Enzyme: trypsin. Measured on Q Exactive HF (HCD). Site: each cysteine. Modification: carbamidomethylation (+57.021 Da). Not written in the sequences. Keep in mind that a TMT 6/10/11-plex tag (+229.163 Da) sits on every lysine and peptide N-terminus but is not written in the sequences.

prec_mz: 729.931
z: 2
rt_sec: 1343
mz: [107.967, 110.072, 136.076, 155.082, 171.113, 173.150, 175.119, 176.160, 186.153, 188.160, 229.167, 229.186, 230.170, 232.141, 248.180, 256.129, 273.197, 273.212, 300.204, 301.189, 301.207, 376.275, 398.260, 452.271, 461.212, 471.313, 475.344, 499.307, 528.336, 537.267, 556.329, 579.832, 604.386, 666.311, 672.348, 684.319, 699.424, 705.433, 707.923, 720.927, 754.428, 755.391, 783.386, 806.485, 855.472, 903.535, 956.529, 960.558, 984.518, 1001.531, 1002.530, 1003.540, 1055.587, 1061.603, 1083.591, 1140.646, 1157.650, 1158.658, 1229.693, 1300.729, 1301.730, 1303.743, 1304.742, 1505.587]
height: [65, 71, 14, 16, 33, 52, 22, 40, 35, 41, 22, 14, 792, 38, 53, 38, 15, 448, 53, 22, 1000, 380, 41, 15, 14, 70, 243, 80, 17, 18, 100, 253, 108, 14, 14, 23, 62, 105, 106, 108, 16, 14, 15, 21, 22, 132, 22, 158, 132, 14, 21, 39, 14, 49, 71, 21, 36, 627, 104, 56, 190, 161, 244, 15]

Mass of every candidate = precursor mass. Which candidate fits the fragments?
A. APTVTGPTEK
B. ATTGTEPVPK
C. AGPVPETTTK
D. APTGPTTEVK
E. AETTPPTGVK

Option: D; peptide: APTGPTTEVK. b and y ions matched to peaks: 10 for A, 5 for B, 5 for C, 19 for D and 7 for E.

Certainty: very high, 99%
Matched peaks:
m/z 155.082: int. GP
m/z 230.170: cleaved tag
m/z 256.129: int. PTG
m/z 273.212: a1
m/z 301.207: b1
m/z 376.275: y1
m/z 398.260: b2
m/z 452.271: y6²⁺
m/z 471.313: a3
m/z 475.344: y2
m/z 499.307: b3
m/z 528.336: a4
m/z 556.329: b4
m/z 579.832: y9²⁺
m/z 604.386: y3
m/z 705.433: y4
m/z 720.927: prec-H2O²⁺
m/z 754.428: b6
m/z 806.485: y5
m/z 855.472: b7
m/z 903.535: y6
m/z 956.529: a8
m/z 960.558: y7
m/z 984.518: b8
m/z 1055.587: a9
m/z 1061.603: y8
m/z 1083.591: b9
m/z 1140.646: y9-H2O
m/z 1158.658: y9